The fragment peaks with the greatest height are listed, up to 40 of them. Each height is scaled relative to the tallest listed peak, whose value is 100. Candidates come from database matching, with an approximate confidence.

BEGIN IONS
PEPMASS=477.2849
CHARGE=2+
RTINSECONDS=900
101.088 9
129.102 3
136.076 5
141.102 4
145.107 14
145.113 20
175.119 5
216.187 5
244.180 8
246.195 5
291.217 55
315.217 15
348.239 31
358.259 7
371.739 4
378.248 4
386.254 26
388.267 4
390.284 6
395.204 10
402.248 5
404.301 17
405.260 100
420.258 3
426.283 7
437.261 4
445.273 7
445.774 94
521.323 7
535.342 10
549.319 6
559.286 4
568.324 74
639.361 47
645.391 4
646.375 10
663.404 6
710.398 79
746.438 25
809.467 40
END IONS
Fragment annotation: 136.076 imm. Y; 216.187 a1; 244.180 b1; 291.217 y1; 315.217 b2; 348.239 y2; 358.259 a3; 386.254 b3; 405.260 y3; 521.323 a4; 549.319 b4; 568.324 y4; 639.361 y5; 710.398 y6
Peptide matches:
- [+144.1021]-VAAYGGK[+144.1021] 0.99
Formula: C38[13C]6H72N10[15N]2O11
Calculated mass: 952.5586 Da
Precursor mass error: -3.5 ppm
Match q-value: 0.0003
From protein: Basement membrane-specific heparan sulfate proteoglycan core protein (HSPG2, P98160)
Protein positions: 1408-1414
Taxon: Homo sapiens
Residues whose order the peaks leave open: none

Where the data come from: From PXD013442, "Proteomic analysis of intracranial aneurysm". Sampled organism(s): Homo sapiens. The sample: material: brain vessel tissue; groups in itraq mix: control and three intracranial aneurysm subgroups (pooled). Proteolysis: trypsin. Mass spectrometer: LTQ Orbitrap. Fragmentation method: HCD.